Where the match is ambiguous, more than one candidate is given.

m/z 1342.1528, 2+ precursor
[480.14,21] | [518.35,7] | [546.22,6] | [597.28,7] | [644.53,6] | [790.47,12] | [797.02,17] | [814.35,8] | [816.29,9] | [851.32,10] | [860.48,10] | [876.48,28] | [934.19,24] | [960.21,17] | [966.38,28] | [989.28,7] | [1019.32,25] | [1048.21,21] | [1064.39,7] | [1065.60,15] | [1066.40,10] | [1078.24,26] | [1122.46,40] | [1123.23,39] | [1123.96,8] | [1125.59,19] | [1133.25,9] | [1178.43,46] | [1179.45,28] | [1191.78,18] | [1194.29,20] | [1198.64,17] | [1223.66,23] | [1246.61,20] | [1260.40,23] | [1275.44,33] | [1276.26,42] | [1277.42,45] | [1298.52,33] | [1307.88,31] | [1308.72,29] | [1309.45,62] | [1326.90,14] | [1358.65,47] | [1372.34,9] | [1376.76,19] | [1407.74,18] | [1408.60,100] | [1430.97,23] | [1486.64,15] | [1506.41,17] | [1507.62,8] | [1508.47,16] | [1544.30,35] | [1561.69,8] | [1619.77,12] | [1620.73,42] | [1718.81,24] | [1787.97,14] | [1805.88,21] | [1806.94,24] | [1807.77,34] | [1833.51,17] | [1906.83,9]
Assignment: GEDEYANVDAIVVSVGVDEEIVYAK (very likely, 90%)
Modifications: none | Molecular formula: C118H183N27O44 | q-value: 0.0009 | Measured neutral mass: 2682.291 Da | Order taken from the database: G1-D3, E4-V8, D9-A10, I11-V12, V13-V15, E19-I21, V22-K25
Ion assignments:
b12+: 1276.26
y10+: 1122.46
y8+: 966.38
y17+ isotope: 1806.94
y4+: 480.14
y17+: 1805.88
y13+: 1407.74
y22++: 1191.78
y9+: 1065.60
y15+: 1619.77
y7+: 851.32
b15+: 1561.69
b10+: 1064.39

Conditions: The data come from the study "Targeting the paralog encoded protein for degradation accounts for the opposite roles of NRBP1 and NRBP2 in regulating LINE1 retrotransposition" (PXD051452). Taxonomy: Homo sapiens. Sample conditions: strain: MCF-7; material: cells; extract: immunoprecipitate, in-gel trypsin digest. Digest: trypsin. The fragment scans are low resolution (about ±0.5 m/z).